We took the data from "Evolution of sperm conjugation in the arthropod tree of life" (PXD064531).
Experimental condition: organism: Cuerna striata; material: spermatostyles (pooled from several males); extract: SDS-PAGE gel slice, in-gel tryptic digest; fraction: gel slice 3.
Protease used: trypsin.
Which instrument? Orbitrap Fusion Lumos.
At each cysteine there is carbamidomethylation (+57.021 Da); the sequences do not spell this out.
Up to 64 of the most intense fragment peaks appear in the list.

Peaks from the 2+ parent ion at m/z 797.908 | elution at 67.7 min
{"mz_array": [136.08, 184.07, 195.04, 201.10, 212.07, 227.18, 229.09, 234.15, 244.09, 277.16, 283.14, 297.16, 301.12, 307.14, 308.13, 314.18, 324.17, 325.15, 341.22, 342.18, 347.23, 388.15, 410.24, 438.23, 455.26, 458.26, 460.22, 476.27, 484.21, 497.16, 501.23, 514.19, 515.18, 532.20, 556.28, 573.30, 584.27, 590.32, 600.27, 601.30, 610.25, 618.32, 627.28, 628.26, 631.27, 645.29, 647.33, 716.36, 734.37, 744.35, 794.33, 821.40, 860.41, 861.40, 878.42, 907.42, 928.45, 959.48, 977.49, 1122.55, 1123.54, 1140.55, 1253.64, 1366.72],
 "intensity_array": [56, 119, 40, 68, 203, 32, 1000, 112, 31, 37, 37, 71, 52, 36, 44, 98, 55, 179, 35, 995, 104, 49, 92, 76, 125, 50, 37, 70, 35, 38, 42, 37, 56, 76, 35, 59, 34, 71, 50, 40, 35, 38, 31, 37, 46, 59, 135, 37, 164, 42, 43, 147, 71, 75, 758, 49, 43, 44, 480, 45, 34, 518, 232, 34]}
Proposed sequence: NNLLYVGSSGNELSK (secure)
Modified residues: none
Molecular formula: C68H111N19O25
Theoretical neutral mass: 1593.7999 Da
Intensity explained: 83%
Bonds covered: 12 of 14
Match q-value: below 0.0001
Neutral mass: 1593.801 Da
Order not fixed by the main ion series: S14-K15
Peak assignments: [(229.09, "b2"), (342.18, "b3"), (878.42, "y9"), (1140.55, "y11"), (977.49, "y10"), (1253.64, "y12"), (212.07, "b2-NH3"), (325.15, "b3-NH3"), (734.37, "y7"), (821.40, "y8"), (647.33, "y6"), (455.26, "b4"), (234.15, "y2"), (347.23, "y3"), (314.18, "a3"), (438.23, "b4-NH3"), (861.40, "y9-NH3"), (590.32, "y5"), (860.41, "y9-H2O"), (476.27, "y4"), (201.10, "a2"), (136.08, "imm Y"), (324.17, "b3-H2O"), (301.12, "int. GNE"), (458.26, "y4-H2O"), (388.15, "int. SGNE"), (1122.55, "y11-H2O"), (959.48, "y10-H2O"), (601.30, "b5-NH3"), (618.32, "b5"), (277.16, "int. LY"), (716.36, "y7-H2O"), (341.22, "int. NLL"), (1123.54, "y11-NH3"), (1366.72, "y13"), (227.18, "int. LL"), (244.09, "int. NE")]